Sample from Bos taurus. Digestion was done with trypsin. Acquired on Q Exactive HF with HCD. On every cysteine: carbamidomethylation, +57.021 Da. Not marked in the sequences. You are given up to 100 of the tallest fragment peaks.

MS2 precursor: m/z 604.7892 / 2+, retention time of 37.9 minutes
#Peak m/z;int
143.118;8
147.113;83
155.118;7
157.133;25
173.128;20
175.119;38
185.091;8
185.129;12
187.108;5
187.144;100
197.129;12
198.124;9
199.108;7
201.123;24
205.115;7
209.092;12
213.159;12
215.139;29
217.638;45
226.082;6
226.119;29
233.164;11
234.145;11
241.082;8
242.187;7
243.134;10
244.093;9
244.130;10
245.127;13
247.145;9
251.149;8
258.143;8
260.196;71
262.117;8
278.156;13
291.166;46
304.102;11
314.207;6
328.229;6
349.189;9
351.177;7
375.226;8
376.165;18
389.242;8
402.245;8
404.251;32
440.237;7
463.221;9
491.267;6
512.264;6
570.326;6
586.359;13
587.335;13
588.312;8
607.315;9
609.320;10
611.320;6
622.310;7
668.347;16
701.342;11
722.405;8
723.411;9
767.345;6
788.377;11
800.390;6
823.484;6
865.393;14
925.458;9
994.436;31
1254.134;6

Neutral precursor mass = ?
Applying (m/z − 1.00728) × 2 yields 1207.564 Da.

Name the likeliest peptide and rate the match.
1. TLEEEMSLEK | very strong

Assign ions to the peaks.
a2 (187.14) | y1 (147.11) | y8 (994.44) | b2 (215.14) | y7 (865.39) | b2-H2O (197.13) | y5 (607.32) | y2-H2O (258.14) | y3 (389.24)

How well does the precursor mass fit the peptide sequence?
The theoretical m/z is 604.7894, which gives an error of -0.3 ppm.

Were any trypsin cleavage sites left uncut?
The peptide contains none.